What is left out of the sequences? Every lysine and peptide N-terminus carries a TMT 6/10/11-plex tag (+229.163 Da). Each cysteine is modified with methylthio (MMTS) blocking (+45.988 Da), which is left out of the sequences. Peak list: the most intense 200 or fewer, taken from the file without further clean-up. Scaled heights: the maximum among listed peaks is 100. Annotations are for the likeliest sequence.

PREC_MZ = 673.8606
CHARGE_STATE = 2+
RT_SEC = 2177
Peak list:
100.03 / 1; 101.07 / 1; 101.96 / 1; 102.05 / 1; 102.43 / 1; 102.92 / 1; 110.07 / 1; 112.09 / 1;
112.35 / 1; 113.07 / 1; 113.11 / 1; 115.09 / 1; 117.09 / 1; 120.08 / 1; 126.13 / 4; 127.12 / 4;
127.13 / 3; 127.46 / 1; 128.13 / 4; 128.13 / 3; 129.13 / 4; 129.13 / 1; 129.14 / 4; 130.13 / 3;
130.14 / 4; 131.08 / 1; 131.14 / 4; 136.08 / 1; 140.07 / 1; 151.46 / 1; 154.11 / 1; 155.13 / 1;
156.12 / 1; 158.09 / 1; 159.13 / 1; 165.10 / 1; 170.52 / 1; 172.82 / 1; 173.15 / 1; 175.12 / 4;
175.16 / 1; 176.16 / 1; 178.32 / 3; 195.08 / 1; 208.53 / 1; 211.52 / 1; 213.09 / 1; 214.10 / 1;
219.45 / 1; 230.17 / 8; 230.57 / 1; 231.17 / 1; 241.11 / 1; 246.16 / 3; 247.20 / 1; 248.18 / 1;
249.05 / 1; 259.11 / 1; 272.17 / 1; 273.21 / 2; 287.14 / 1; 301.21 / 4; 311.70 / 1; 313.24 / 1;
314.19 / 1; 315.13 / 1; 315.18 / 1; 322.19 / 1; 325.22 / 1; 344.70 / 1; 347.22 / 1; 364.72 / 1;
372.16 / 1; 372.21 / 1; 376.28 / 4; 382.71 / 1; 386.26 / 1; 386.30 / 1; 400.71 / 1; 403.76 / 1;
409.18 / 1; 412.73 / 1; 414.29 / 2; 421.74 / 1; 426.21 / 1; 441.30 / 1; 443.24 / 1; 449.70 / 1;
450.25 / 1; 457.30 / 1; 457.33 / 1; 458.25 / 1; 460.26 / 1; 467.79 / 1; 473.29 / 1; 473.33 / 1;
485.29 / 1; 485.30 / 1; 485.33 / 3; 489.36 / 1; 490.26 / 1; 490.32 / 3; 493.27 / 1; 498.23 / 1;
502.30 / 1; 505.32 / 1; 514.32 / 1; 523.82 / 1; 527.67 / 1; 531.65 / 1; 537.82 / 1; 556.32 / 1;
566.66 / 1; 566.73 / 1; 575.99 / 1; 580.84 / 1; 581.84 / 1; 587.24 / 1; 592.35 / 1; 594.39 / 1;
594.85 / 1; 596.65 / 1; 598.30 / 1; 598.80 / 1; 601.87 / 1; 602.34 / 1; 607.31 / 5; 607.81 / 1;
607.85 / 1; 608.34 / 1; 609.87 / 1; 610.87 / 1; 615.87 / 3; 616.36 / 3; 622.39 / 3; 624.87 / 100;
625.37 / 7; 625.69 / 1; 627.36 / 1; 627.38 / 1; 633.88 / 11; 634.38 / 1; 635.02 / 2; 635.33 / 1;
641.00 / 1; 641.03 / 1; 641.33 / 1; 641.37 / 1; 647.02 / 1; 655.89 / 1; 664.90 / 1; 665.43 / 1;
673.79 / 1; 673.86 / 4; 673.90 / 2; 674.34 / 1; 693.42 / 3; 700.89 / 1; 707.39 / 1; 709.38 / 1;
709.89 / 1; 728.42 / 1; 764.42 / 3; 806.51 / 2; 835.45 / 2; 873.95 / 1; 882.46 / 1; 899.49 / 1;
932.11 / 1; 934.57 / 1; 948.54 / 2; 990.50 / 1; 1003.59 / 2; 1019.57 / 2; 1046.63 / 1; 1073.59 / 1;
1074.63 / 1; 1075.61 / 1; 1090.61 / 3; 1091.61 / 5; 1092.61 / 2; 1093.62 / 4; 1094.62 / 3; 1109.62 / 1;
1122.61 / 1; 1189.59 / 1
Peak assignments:
y1 175.12
y2 246.16
b1 301.21
b2 414.29
b3 485.33
b4 622.39
b5 693.42
b5^2 347.22
b6 806.51
b6^2 403.76
b7 934.57
b7^2 467.79
y1-NH3 158.09
y3-H3PO4 315.18
y4-H3PO4 443.24
y5-H3PO4 556.32
y6-H3PO4 627.36
y7-H3PO4 764.42
y7-H3PO4^2 382.71
y8-H3PO4 835.45
y9-H3PO4 948.54
b8-H3PO4 1003.59
b8-H3PO4^2 502.30
b9-H3PO4 1074.63
b9-H3PO4^2 537.82
a1 273.21
a2 386.30
a3 457.33
a4 594.39
a5 665.43
parent-H3PO4^2 624.87
parent^2 673.86
internal LAH 322.19
internal HALQ 450.25
immonium Q 101.07
immonium H 110.07
immonium R-NH3 112.09
tag ion 230.17
reporter 126.13
reporter 127.12
reporter 127.13
reporter 128.13
reporter 128.13
reporter 129.13
reporter 129.13
reporter 129.14
reporter 130.13
reporter 130.14
reporter 131.14
tag ion iso1 231.17
parent-H3PO4^2 iso1 625.37
Top hit: ALAHALQS[+79.9663]AR (0.99)
Chemical formula: C52[13C]4H97N17[15N]O18P
Precursor mass error: -0.3 ppm
Share of listed intensity explained: 65%
Bond coverage: 9 of 9
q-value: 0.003
Precursor neutral mass: 1345.707 Da
Termini: one end was not made by the enzyme
Residues the ladder does not order: none

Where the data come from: The sample analysed here came from Mus musculus. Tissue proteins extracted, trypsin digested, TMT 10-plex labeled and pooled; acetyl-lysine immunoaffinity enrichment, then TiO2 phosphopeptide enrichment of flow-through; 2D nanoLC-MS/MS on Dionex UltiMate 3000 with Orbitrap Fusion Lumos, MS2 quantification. Sample details: strain: C57BL/6J; material: quadriceps muscle; extract: TiO2 phosphopeptide enrichment (acetyl-lysine flow-through); sex: female; mixed groups: young, aged, aged + Corylin, pooled reference. Proteolytic enzyme: trypsin. Run on Orbitrap Fusion Lumos.